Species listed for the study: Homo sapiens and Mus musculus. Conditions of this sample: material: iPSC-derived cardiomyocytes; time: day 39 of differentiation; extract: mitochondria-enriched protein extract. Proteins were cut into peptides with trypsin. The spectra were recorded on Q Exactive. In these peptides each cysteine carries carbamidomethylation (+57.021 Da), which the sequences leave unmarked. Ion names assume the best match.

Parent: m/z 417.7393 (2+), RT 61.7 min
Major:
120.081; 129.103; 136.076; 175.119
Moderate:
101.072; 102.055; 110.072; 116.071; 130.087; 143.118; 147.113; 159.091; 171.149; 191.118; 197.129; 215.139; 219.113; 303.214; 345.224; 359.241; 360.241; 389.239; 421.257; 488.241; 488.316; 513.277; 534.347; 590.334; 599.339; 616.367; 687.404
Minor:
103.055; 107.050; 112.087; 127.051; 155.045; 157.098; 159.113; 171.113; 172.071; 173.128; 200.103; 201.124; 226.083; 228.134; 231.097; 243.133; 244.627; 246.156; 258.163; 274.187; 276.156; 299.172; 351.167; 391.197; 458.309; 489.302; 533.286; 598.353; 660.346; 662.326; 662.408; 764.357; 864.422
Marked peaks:
* 147.113 = y1 +K
* 276.156 = y2 +E
* 389.239 = y3 +L
* 616.367 = y5 +QV
* 687.404 = y6 +A
* 219.113 = b2 +FA
* 129.103 = y1-H2O
* 130.087 = y1-NH3
* 598.353 = y5-H2O
* 599.339 = y5-NH3
* 191.118 = a2
* 299.172 = int. AQV
* 101.072 = immonium Q
* 102.055 = immonium E
* 120.081 = immonium F
Candidate sequences:
1) FAQVLEK, very high
Mods: none | Theoretical neutral mass: 833.4647 Da | Error: -0.8 ppm | Intensity explained: 45% | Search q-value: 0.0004 | Protein: Long-chain fatty acid transport protein 4 (SLC27A4, Q6P1M0) | Neutral mass: 833.464 Da